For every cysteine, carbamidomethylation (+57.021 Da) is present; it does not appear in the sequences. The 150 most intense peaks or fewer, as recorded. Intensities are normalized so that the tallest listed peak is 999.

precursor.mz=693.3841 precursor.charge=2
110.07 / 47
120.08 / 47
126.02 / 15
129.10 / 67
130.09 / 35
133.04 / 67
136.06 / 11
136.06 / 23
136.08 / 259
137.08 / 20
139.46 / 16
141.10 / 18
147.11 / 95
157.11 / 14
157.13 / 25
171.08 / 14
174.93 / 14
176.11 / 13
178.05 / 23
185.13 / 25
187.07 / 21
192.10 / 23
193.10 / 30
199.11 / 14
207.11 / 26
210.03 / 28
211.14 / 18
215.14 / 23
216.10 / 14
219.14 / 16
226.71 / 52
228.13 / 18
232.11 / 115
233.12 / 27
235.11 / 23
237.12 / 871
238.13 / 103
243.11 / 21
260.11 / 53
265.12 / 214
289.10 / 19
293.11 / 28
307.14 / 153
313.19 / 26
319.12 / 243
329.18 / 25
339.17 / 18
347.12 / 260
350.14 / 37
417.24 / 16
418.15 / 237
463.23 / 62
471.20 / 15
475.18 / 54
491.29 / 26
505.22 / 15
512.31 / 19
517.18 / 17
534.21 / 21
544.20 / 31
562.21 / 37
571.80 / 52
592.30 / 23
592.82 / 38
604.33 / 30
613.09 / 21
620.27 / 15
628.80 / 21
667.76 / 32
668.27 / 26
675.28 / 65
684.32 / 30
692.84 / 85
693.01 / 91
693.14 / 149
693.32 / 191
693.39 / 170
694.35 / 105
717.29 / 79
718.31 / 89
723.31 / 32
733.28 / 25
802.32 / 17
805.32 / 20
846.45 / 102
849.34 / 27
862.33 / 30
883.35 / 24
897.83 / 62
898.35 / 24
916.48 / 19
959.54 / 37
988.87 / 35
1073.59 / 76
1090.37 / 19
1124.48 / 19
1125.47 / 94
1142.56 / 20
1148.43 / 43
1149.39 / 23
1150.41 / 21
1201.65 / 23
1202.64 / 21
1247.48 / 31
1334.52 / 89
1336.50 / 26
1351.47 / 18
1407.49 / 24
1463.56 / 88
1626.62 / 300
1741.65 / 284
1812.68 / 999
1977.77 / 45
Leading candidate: IAQNLELNETIK - medium, 80%
Measured neutral mass: 1384.754 Da
What each peak is:
m/z 147.11: y1
m/z 604.33: y5
m/z 846.45: y7
m/z 959.54: y8
m/z 1073.59: y9
m/z 1201.65: y10
m/z 185.13: b2
m/z 313.19: b3
m/z 129.10: y1-H2O
m/z 130.09: y1-NH3
m/z 592.82: y10-NH3²⁺
m/z 157.13: a2
m/z 693.39: precursor²⁺

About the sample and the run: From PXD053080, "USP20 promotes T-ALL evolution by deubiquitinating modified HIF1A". Source species: Homo sapiens. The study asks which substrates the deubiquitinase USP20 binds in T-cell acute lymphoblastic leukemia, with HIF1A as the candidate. The sample: material: cell lysate immunoprecipitate; genotype: USP20-Flag overexpression; treatment: anti-Flag (USP20-Flag) pull-down. Enzymatic digestion was performed using trypsin. Acquired on Orbitrap Exploris 480. Processing: isotope clusters collapsed and converted to charge 1; other peaks left as measured.